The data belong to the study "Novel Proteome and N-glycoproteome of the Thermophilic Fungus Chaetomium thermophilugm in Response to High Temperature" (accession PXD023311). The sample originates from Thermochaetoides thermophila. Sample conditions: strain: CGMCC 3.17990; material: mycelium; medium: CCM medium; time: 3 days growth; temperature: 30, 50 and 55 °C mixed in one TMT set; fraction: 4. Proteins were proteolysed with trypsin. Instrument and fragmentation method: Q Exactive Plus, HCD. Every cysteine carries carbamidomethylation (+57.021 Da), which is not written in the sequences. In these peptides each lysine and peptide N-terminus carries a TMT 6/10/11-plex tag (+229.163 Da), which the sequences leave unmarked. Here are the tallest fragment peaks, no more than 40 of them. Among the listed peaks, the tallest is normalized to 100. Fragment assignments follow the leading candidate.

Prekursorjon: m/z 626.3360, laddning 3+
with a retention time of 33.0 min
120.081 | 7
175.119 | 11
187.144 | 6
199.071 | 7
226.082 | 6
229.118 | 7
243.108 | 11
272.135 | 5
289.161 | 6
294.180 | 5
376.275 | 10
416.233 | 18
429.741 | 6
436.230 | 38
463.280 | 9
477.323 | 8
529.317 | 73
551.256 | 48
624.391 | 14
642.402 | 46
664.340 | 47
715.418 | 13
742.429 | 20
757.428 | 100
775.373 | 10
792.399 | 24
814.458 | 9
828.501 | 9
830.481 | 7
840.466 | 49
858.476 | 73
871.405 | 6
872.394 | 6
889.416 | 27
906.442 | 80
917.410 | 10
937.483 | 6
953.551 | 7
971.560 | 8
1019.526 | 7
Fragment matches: 175.119: y_1, 289.161: y_2, 436.230: y_3, 551.256: y_4, 664.340: y_5, 792.399: y_6, 906.442: y_7, 1019.526: y_8, 416.233: b_2, 529.317: b_3, 642.402: b_4, 757.428: b_5, 858.476: b_6, 971.560: b_7, 272.135: y_2-NH3, 775.373: y_6-NH3, 889.416: y_7-NH3, 624.391: b_4-H2O, 840.466: b_6-H2O, 953.551: b_7-H2O, 830.481: a_6, 229.118: int LD, 243.108: int NQ, 120.081: F immonium
Top candidate: DALLDTINQLDFNR [99%]
Modifications: only the fixed ones
Precursor error: -1.7 ppm
Cleavages seen: 12 of 13
Species: Chaetomium thermophilum
Residues whose order the peaks leave open: D1-A2